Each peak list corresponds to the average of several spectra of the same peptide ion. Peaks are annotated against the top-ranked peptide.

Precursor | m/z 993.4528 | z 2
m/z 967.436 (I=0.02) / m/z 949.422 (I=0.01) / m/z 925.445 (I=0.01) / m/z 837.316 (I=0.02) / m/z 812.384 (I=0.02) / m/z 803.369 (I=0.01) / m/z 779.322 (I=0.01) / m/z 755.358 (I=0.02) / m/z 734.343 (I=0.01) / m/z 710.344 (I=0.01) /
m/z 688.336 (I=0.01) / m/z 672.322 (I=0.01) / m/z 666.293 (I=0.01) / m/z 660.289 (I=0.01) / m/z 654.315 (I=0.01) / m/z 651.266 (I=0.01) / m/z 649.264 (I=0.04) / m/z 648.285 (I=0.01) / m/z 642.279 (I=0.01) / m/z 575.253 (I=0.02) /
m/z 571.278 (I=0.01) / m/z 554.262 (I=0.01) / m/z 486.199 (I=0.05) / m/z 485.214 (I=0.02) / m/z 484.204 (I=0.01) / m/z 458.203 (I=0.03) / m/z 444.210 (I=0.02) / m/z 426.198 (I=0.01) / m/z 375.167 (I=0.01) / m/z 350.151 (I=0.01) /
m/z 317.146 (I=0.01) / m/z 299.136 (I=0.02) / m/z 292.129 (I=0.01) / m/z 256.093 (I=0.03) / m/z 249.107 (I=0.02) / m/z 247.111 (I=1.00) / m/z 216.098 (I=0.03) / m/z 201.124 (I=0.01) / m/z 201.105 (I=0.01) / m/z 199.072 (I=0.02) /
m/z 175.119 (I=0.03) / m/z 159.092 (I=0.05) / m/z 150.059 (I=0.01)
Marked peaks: 150.059: y1 +M, 247.111: y2 +P, 216.098: b2 +QS, 317.146: b3 +T, 666.293: b5 +WY, 967.436: b8 +MGL, 199.072: b2-NH3, 299.136: b3-H2O, 485.214: b4-H2O, 486.199: b4-NH3, 648.285: b5-H2O, 649.264: b5-NH3, 779.322: b6-H2O, 949.422: b8-H2O, 350.151: internal WY, 375.167: internal STW, 159.092: imm(W)
Best hit: QSTWYMGLGTDIDTGLPM (very likely)
Modified residues: none; Calculated mass: 1984.8911 Da; Bonds covered: 6 of 17

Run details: Species of origin: Escherichia coli. Frag. method: HCD.